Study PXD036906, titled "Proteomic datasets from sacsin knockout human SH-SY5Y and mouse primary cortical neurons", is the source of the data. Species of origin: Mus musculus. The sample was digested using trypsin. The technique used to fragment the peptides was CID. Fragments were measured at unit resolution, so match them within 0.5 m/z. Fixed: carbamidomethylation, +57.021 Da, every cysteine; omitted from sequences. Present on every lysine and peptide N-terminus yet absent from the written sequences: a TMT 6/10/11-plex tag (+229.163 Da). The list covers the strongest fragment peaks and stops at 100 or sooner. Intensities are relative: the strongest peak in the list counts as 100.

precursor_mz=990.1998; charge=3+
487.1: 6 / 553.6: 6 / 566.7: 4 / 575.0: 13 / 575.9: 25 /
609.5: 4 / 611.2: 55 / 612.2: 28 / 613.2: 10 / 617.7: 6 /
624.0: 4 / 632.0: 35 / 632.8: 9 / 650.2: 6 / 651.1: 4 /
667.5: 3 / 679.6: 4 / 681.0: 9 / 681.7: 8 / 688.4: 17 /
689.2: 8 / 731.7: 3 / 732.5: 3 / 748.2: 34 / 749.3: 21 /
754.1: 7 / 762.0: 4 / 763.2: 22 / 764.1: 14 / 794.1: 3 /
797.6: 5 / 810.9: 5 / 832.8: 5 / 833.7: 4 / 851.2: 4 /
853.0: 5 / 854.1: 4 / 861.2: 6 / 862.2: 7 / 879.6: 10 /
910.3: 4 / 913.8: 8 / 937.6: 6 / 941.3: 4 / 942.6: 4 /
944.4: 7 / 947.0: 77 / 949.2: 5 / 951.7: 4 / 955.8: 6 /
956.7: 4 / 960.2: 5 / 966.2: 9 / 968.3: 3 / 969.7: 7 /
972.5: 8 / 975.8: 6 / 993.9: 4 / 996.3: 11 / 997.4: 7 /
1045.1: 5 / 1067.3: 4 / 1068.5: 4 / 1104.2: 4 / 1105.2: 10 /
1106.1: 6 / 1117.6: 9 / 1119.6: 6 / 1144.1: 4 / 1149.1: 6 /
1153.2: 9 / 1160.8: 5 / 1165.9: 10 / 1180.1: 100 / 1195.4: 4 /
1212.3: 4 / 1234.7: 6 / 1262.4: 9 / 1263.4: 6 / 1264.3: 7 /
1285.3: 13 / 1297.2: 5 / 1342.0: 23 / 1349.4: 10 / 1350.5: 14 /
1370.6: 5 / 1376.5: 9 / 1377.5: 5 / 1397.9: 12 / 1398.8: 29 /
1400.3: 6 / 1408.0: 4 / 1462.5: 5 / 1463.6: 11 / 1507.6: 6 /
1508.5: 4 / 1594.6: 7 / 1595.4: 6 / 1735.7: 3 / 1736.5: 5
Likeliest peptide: FCIISGNQLLMLDEDEIHPLLIR
Est. probability: 99%
Modified residues: only the fixed ones | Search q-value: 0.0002 | Source protein: Ras/Rap GTPase-activating protein SynGAP (Syngap1, F6SEU4) | Taxon: Mus musculus | Observed mass: 2967.578 Da | Residues whose order the peaks leave open: F1-I3, S5-Q8, L10-M11, L12-I17, P19-I22
Labelled peaks:
| m/z | ion |
|---|---|
| 611.2 | y5 |
| 748.2 | y6 +H |
| 731.7 | y12 2+ |
| 910.3 | y15 2+ +LLM |
| 650.2 | b3 +FCI |
| 763.2 | b4 +I |
| 1262.4 | b9 |
| 1397.9 | b22 2+ |
| 972.5 | y8-H2O |
| 612.2 | y5 isotope |
| 749.3 | y6 isotope |
| 764.1 | b4 isotope |
| 1263.4 | b9 isotope |